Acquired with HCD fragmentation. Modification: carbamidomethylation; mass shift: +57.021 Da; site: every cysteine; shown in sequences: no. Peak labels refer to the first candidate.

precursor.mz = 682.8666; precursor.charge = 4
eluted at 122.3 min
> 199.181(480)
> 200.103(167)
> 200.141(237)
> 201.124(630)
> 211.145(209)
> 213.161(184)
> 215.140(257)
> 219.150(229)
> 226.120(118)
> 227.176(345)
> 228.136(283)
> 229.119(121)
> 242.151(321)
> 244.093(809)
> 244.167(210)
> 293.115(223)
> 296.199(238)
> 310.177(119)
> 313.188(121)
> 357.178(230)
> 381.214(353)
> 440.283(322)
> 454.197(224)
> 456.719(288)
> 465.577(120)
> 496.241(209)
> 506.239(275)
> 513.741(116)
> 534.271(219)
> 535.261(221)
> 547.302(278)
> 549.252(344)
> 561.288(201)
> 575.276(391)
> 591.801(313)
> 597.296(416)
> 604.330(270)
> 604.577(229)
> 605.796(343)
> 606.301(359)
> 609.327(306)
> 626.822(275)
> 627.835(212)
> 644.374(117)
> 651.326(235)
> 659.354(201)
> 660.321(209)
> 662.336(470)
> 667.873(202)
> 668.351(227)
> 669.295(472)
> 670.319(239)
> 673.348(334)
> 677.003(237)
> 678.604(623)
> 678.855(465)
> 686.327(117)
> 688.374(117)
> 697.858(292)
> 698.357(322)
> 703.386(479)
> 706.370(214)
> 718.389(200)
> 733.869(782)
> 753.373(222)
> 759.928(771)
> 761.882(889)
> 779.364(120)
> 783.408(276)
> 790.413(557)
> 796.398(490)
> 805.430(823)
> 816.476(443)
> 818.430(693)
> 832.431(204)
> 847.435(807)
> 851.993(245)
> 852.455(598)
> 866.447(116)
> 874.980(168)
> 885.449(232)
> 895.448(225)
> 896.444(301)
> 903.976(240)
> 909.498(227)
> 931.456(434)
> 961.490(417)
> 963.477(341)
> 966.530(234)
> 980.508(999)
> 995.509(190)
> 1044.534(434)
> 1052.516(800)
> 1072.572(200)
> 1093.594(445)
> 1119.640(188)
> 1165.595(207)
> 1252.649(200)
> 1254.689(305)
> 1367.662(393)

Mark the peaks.
310.177 [y_2], 381.214 [y_3], 496.241 [y_4], 609.327 [y_5], 852.455 [y_7], 980.508 [y_8], 1093.594 [y_9], 547.302 [y_9++], 667.873 [y_11++], 703.386 [y_12++], 759.928 [y_13++], 816.476 [y_14++], 851.993 [y_15++], 966.530 [y_17++], 506.239 [b_4], 669.295 [b_5], 456.719 [b_7++], 513.741 [b_8++], 549.252 [b_9++], 605.796 [b_10++], 662.336 [b_11++], 697.858 [b_12++], 465.577 [b_12+++], 761.882 [b_13++], 818.430 [b_14++], 874.980 [b_15++], 783.408 [b_20+++], 963.477 [y_8-NH3], 659.354 [y_11-NH3++], 753.373 [b_13-NH3++], 866.447 [b_15-NH3++], 1165.595 [b_20-H2O++], 678.604 [parent-NH3++++], 313.188 [internal LAQ], 357.178 [internal IQD], 606.301 [b_10++ 13C], 678.855 [parent-NH3++++ 13C], 698.357 [b_12++ 13C]

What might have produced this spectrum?
YRGEYKDNALLAQLIQDKLDAYK, 99%

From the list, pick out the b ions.
b4, b5, b7, b8, b9, b10, b11, b12, b13, b14, b15 and b20.

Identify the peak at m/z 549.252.
m/z 549.252 is labelled b_9++, which refers to the first 9 residues (YRGEYKDNA), charge 2+.